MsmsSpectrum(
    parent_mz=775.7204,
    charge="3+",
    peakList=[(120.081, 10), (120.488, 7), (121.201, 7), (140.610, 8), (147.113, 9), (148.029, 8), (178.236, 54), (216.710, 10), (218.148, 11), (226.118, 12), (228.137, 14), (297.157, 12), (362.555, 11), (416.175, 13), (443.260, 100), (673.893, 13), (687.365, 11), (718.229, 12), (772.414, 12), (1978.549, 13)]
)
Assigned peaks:
m/z 120.081: imm. F
m/z 147.113: y1
m/z 218.148: y2
m/z 226.118: int PQ
m/z 297.157: int PQA
m/z 416.175: b4
m/z 443.260: y4
m/z 772.414: y7
Peptide candidates:
- ADQTLIVFSSTSSSEETVPQAK	low
Neutral mass: 2324.139 Da

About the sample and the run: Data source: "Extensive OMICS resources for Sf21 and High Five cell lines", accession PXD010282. The study's record names Spodoptera frugiperda and Trichoplusia ni. Experimental condition: strain: High Five; material: cells; extract: tryptic peptides, high pH reversed-phase prefractionated; method: MaxQuant Andromeda peak list, HCD FTMS. Proteins were cut into peptides with trypsin. Fragment peaks have been charge-reduced to 1+ wherever their charge could be determined.